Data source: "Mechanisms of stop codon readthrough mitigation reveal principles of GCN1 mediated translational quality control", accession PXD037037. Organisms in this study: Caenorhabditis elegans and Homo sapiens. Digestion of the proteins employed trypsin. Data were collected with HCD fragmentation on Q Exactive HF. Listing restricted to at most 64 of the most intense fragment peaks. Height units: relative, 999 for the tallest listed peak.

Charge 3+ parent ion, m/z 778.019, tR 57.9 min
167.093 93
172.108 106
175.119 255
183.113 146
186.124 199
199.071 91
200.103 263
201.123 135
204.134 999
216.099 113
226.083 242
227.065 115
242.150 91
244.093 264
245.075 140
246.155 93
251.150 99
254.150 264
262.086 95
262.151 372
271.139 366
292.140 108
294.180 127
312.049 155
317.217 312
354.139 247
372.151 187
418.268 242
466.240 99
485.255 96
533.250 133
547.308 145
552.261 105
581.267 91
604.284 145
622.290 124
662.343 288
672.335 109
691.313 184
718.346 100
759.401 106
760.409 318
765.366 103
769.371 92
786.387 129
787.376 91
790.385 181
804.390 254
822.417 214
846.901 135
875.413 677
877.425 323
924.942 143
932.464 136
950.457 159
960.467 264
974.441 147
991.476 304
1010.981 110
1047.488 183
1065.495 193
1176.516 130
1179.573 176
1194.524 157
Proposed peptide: ENQIHSLQDEM(ox)NSQDETIGK (0.99)
Modified residues: oxidation on M11
Calculated mass: 2331.0285 Da
Share of listed intensity explained: 57%
Backbone bonds with an ion: 15 of 19
Organism: Caenorhabditis elegans
Observed mass: 2331.035 Da
Order taken from the database: E1-N2, I4-H5, S6-L7, G19-K20
Peak assignments:
y2-H2O+	186.124
y4-NH3++	201.123
y2+	204.134
a2+	216.099
b2-H2O+	226.083
b2-NH3+	227.065
internal-QI	242.150
b2+	244.093
internal-DE	245.075
internal-IH	251.150
internal-M(ox)N	262.086
y3+	317.217
b3-H2O+	354.139
b3+	372.151
y4+	418.268
internal-QIHS	466.240
b9++	533.250
y5+	547.308
b5-H2O+	604.284
b5+	622.290
y6+	662.343
b6-H2O+	691.313
y7+	790.385
b7-H2O+	804.390
b7+	822.417
y8+	877.425
b8-H2O+	932.464
b8+	950.457
y9-NH3+	974.441
y9+	991.476
b9-H2O+	1047.488
b9+	1065.495
b10-H2O+	1176.516
b10+	1194.524